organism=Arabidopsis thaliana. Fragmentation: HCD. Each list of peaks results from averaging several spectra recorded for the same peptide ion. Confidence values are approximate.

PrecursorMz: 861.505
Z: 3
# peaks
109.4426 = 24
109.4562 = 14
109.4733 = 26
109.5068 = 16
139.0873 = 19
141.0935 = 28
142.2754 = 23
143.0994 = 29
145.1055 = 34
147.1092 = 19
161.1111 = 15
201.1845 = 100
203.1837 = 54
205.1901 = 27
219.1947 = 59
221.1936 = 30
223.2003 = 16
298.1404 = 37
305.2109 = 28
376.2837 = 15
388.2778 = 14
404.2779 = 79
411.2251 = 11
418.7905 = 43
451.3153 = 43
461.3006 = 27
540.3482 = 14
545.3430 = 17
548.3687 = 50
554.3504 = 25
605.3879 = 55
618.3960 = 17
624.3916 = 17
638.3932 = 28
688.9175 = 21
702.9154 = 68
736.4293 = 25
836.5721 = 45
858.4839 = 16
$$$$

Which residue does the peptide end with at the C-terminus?
Lysine [K].

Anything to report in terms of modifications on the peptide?
Yes, namely an iTRAQ 8-plex tag on the N-terminus, an iTRAQ 8-plex tag on K2 and an iTRAQ 8-plex tag on K16.

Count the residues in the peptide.
It has 16 residues.

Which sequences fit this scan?
(itraq8)-VK(itraq8)PSSPAELESLMGPK(itraq8)
Probability correct: 95%
Lower-ranked matches: none close

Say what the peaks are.
- int PAE, 298.1404
- tag ion, 305.2109
- a(1), 376.2837
- b(1), 404.2779
- int PAEL, 411.2251
- b(2)^2, 418.7905
- y(1), 451.3153
- b(5)-H2O^2, 545.3430
- y(2), 548.3687
- b(5)^2, 554.3504
- y(3), 605.3879
- b(7)^2, 638.3932
- b(8)^2, 702.9154
- y(4), 736.4293
- b(2), 836.5721
- b(11)-H2O^2, 858.4839

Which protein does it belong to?
Glycine cleavage system H protein 1, mitochondrial (GDH1, P25855), residues 137 to 152.

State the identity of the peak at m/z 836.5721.
m/z 836.5721 is labelled b(2), which refers to the first 2 residues (VK), charge 1+.